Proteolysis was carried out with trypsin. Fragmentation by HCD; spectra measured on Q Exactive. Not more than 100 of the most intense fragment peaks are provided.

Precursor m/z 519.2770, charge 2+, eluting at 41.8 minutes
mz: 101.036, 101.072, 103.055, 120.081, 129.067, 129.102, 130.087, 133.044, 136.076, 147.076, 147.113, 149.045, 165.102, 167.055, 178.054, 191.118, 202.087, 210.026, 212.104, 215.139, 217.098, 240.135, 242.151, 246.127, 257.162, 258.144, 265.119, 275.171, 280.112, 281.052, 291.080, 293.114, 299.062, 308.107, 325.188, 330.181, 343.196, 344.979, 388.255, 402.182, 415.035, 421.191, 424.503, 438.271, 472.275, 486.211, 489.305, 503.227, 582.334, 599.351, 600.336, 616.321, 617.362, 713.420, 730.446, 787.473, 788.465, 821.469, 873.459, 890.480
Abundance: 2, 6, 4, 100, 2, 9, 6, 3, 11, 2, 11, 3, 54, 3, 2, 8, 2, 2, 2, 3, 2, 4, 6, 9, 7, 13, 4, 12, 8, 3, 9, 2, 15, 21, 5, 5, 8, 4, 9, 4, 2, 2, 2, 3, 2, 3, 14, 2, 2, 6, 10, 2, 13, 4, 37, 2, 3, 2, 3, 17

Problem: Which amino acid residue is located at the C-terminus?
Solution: Lysine, i.e. K.

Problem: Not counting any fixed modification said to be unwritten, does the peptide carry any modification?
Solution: Yes. The peptide carries the following: carbamidomethylation on C2.

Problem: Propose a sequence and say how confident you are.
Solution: FC[+57.0215]LQTLQK [secure, 99%]

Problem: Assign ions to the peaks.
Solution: {"101.072": "immonium Q", "120.081": "immonium F", "129.102": "y1-H2O+", "130.087": "y1-NH3+", "133.044": "immonium C(cam)", "147.113": "y1+", "215.139": "TL internal", "242.151": "LQ internal", "257.162": "y2-H2O+", "258.144": "y2-NH3+", "275.171": "y2+", "280.112": "a2+", "308.107": "b2+", "325.188": "LQT-H2O internal", "343.196": "LQT internal", "388.255": "y3+", "402.182": "C[+57.0215]LQ internal", "421.191": "b3+", "472.275": "y4-NH3+", "489.305": "y4+", "503.227": "C[+57.0215]LQT internal", "599.351": "y5-H2O+", "600.336": "y5-NH3+", "617.362": "y5+", "713.420": "y6-NH3+", "730.446": "y6+", "890.480": "y7+"}

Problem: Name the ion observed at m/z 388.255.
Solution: m/z 388.255, ion y3+, the last 3 residues (LQK), charge 1+.

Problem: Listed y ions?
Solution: y1, y2, y3, y4, y5, y6 and y7.